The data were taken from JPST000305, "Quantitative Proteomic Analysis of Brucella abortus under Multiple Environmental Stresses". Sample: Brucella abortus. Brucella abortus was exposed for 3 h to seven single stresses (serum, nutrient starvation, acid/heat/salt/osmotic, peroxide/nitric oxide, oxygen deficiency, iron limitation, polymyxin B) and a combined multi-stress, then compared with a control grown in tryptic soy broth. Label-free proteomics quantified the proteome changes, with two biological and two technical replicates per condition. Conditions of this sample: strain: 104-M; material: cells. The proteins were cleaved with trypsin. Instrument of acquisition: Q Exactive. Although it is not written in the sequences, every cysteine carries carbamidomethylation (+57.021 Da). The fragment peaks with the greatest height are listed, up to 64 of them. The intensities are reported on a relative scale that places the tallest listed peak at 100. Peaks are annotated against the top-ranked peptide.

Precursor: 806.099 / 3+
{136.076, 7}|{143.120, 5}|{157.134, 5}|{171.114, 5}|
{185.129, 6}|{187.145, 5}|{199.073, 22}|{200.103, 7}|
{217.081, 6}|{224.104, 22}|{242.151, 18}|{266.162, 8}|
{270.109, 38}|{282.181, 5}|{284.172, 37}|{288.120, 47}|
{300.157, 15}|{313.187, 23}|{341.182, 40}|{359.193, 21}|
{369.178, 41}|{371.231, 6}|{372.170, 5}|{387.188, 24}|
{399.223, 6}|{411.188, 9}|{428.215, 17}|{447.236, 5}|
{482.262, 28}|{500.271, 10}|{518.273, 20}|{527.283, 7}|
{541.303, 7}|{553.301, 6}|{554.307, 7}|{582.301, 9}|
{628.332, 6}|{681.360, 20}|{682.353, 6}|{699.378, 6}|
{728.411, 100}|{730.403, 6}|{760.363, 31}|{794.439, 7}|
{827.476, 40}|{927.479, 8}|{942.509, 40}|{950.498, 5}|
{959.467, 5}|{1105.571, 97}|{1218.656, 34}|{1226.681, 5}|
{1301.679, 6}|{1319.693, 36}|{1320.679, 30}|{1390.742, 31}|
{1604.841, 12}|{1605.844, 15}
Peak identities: {"284.172": "y2", "447.236": "y3", "518.273": "y4", "728.411": "y6", "827.476": "y7", "942.509": "y8", "1105.571": "y9", "1218.656": "y10", "1319.693": "y11", "1390.742": "y12", "1604.841": "y14", "217.081": "b2", "288.120": "b3", "387.188": "b4", "500.271": "b5", "628.332": "b6", "927.479": "b9", "266.162": "y2-H2O", "1301.679": "y11-H2O", "950.498": "y17-NH3²⁺", "199.073": "b2-H2O", "270.109": "b3-H2O", "369.178": "b4-H2O", "482.262": "b5-H2O", "681.360": "b7-H2O", "794.439": "b8-H2O", "359.193": "a4", "143.120": "internal AV-CO", "157.134": "internal AL-CO", "171.114": "internal AV", "185.129": "internal AL", "200.103": "internal QA", "242.151": "internal IQ", "282.181": "internal PIA", "300.157": "internal ALD", "313.187": "internal IQA", "371.231": "internal SAVI", "372.170": "internal AYH", "399.223": "internal ALDV", "428.215": "internal QALD", "582.301": "internal PIAYH", "136.076": "imm. Y", "1605.844": "y14 isotope"}
Top hit: ESAVIQALDVATIYDVPIAYHK
Certainty: 99%
PTMs: none
Molecular formula: C111H174N26O34
Matched intensity: 82%
Bond coverage: 17 of 21
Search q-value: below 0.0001
Neutral mass: 2415.275 Da
Order not shown by the fragments: E1-S2, A7-L8, P17-I18, H21-K22